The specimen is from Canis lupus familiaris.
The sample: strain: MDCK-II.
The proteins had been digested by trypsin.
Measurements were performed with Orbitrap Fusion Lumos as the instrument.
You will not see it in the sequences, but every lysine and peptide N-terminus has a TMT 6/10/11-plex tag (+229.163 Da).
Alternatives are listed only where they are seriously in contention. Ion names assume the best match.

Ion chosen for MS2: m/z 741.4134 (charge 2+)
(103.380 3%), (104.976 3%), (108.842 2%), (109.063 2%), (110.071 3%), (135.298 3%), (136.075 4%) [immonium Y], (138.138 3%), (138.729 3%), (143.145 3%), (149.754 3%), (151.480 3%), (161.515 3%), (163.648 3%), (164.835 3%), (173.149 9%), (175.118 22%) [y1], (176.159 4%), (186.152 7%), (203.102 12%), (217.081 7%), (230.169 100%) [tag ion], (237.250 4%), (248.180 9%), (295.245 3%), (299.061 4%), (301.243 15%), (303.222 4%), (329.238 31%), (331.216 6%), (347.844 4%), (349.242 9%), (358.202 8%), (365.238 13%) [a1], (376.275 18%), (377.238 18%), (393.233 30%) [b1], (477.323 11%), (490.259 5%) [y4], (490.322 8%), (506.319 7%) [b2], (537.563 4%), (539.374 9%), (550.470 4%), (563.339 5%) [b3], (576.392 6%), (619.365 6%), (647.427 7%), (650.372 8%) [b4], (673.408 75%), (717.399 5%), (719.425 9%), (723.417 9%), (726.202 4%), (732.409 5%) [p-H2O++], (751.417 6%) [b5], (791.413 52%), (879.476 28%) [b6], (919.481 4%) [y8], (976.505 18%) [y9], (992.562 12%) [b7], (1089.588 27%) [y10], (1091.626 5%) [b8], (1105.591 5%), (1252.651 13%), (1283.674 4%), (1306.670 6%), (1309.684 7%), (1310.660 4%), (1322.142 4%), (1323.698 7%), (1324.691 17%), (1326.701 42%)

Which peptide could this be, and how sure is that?
YLGSTQLVSER (confidence 99%)

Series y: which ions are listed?
y1, y4, y8, y9 and y10.

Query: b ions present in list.
b1, b2, b3, b4, b5, b6, b7 and b8.

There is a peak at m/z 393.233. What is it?
The signal at m/z 393.233 corresponds to b1, namely the first residue (Y), charge 1+.